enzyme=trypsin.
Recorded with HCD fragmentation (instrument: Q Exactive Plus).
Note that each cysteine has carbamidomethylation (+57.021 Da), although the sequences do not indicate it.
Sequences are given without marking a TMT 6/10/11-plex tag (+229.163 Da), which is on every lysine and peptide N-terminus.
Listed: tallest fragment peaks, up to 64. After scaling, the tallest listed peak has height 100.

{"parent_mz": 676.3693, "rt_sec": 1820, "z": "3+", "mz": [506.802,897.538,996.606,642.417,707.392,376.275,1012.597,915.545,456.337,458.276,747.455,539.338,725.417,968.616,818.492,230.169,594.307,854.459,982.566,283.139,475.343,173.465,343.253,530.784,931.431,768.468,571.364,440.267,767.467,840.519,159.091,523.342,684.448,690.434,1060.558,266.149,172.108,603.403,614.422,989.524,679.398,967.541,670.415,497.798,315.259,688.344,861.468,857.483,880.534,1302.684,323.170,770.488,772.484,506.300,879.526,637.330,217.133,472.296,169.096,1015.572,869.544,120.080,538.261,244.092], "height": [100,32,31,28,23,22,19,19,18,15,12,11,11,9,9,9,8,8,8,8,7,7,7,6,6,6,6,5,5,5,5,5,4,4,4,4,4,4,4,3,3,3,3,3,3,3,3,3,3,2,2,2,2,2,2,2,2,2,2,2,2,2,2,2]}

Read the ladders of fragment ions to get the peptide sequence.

Given a precursor m/z of 676.3693 and a charge of 3+, the neutral mass equals 2026.086 Da.

Start at 19.018 (water plus a proton) and follow the y series from the C-terminus:
y1 376.275: +357.257 = K(+229.16)
y2 539.338: +163.063 = Y
y3 725.417: +186.079 = W
y4 854.459: +129.042 = E
y5 967.541: +113.082 = L/I
MH+ minus the last y ion: 1059.55 = a gap of unknown composition

The b series goes from the N-terminus, and its starting value is a proton (1.007):
b 594.307: +593.300 = a gap of unknown composition
b 707.392: +113.085 = L/I
b 861.468: +154.076 = possibly G + P
b 989.524: +128.056 = Q
b 1060.558: +71.034 = A
b 1302.684: +242.126 = possibly E + L/I
From the final b ion to the whole peptide (MH+ minus water): 706.40 = a gap of unknown composition

That gives <gap 593.300>L<gap 154.076>QALEWYK; these steps do not settle the rest. I and L are not distinguished.

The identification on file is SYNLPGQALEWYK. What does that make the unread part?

Gap 593.300 -> (tmt)-SYN (593.301)
Gap 154.076 -> PG (154.074)
Its calculated mass is 2026.093 Da, and the precursor gives 2026.086.

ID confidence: secure
Fragment matches: 159.091 [immonium W]; 230.169 [cleaved tag]; 376.275 [y1+]; 539.338 [y2+]; 594.307 [b3+]; 679.398 [a4+]; 707.392 [b4+]; 725.417 [y3+]; 854.459 [y4+]; 861.468 [b6+]; 967.541 [y5+]; 989.524 [b7+]; 1060.558 [b8+]; 1302.684 [b10+]